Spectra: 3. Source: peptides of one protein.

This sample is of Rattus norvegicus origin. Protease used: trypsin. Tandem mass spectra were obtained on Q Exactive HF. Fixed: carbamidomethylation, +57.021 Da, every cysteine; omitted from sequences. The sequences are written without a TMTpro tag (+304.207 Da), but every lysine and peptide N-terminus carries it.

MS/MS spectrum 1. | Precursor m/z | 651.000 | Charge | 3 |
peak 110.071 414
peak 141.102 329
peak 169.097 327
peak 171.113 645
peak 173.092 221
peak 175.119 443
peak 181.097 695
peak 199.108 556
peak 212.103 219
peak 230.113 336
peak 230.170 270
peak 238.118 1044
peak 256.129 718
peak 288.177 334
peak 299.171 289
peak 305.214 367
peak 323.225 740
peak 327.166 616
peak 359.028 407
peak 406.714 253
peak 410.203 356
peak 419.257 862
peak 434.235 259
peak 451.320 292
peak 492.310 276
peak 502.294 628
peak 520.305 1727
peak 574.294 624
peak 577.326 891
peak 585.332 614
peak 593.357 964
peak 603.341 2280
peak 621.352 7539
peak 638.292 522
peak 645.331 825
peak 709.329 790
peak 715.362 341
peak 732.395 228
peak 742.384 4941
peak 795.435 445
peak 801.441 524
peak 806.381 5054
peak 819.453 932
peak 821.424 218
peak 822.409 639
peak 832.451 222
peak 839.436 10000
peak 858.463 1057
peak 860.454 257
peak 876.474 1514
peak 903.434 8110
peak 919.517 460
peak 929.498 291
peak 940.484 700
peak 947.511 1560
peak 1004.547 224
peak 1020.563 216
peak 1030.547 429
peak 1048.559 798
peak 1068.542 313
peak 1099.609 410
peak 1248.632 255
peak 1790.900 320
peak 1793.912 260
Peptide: NTTPTGATPPAGM(+15.99)ASTR 99%
Identified fragments: 141.102: internal PA-CO, 169.097: internal PA, 171.113: internal TP-CO, 173.092: internal AT, 175.119: y1, 181.097: internal TP-H2O, 199.108: internal TP, 212.103: internal TGA-H2O, 230.113: internal TGA, 238.118: internal PTG-H2O, 256.129: internal PTG, 305.214: whole tag, 327.166: internal PTGA, 419.257: b1, 434.235: y4, 492.310: a2, 502.294: b2-H2O, 520.305: b2, 574.294: y6-CH4SO, 593.357: a3, 603.341: b3-H2O, 621.352: b3, 638.292: y6, 645.331: parent-NH3+++, 709.329: y7, 742.384: y8-CH4SO, 801.441: b5-H2O, 806.381: y8, 819.453: b5, 839.436: y9-CH4SO, 858.463: b6-H2O, 876.474: b6, 903.434: y9, 919.517: a7, 929.498: b7-H2O, 940.484: y10-CH4SO, 947.511: b7, 1020.563: a8, 1030.547: b8-H2O, 1048.559: b8, 1068.542: y12-CH4SO

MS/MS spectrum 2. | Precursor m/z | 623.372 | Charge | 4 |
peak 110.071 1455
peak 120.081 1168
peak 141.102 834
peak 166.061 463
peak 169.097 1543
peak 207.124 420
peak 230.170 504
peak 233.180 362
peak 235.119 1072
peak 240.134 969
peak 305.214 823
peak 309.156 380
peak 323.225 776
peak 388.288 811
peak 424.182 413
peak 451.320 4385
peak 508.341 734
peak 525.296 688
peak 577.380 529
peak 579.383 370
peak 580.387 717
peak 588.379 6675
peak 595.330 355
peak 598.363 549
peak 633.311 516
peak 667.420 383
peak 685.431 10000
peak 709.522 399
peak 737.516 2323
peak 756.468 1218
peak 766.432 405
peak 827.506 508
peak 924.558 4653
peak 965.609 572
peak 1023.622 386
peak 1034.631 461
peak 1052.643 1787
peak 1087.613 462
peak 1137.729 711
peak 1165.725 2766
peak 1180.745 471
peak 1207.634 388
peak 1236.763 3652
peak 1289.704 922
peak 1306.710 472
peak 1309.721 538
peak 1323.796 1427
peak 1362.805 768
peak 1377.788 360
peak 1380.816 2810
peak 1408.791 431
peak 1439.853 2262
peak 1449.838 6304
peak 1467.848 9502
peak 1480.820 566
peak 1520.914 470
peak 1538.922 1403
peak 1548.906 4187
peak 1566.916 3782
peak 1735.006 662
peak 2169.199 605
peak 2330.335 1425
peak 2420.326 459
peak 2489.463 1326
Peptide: KPMSLASGSVPAAPHK 99%
Identified fragments: 110.071: imm H, 141.102: internal PA-CO, 169.097: internal PA, 207.124: internal PH-CO, 235.119: internal PH, 240.134: internal PAA, 305.214: whole tag, 451.320: y1, 588.379: y2, 667.420: y3-H2O, 685.431: y3, 709.522: a1, 737.516: b1, 756.468: y4, 827.506: y5, 924.558: y6, 965.609: b3, 1023.622: y7, 1034.631: b4-H2O, 1052.643: b4, 1137.729: a5, 1165.725: b5, 1236.763: b6, 1323.796: b7, 1362.805: b8-H2O, 1380.816: b8, 1439.853: a9, 1449.838: b9-H2O, 1467.848: b9, 1538.922: a10, 1548.906: b10-H2O, 1566.916: b10, 1735.006: b12

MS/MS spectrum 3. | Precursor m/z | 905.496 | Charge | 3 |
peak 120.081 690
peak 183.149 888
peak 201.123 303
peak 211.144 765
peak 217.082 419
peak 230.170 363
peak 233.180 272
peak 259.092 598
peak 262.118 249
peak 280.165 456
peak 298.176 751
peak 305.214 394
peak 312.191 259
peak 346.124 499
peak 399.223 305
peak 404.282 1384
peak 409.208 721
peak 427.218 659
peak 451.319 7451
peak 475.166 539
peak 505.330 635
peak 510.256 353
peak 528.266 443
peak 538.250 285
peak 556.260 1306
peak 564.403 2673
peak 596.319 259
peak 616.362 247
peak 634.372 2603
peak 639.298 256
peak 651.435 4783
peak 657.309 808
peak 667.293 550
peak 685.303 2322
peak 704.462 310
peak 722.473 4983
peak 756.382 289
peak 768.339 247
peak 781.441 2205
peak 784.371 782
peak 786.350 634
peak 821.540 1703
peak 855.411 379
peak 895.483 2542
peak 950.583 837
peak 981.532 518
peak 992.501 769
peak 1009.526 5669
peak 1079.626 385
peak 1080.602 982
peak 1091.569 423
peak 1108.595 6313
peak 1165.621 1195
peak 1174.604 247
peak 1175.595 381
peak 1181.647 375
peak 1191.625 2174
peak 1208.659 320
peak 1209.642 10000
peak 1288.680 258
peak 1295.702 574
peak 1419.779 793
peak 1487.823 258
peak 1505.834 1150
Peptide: VTEFNNVTPLSEEEVASIK 99%
Identified fragments: 120.081: imm F, 183.149: internal PL-CO, 201.123: internal VT, 211.144: internal PL, 217.082: internal SE, 259.092: internal EE, 262.118: internal FN, 280.165: internal VTP-H2O, 298.176: internal VTP, 305.214: whole tag, 312.191: internal TPL, 346.124: internal SEE, 399.223: internal TPLS, 404.282: b1, 427.218: internal PLSE, 451.319: y1, 475.166: internal SEEE, 505.330: b2, 556.260: internal PLSEE, 564.403: y2, 596.319: y8-NH3++, 616.362: b3-H2O, 634.372: b3, 651.435: y3, 685.303: internal PLSEEE, 704.462: y4-H2O, 722.473: y4, 781.441: b4, 821.540: y5, 895.483: b5, 950.583: y6, 981.532: a6, 992.501: b6-NH3, 1009.526: b6, 1079.626: y7, 1080.602: a7, 1091.569: b7-NH3, 1108.595: b7, 1181.647: a8, 1191.625: b8-H2O, 1208.659: y8, 1209.642: b8, 1288.680: b9-H2O, 1295.702: y9, 1419.779: b10, 1487.823: y11-H2O, 1505.834: y11

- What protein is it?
  Microtubule-associated protein 4 (Map4, Q5M7W5).

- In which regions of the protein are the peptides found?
  VTEFNNVTPLSEEEVASIK (499-517), KPMSLASGSVPAAPHK (711-726), NTTPTGATPPAGMASTR (846-862).

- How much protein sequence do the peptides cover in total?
  Of the 1057 residues in the protein, the peptides cover 52, or 5%.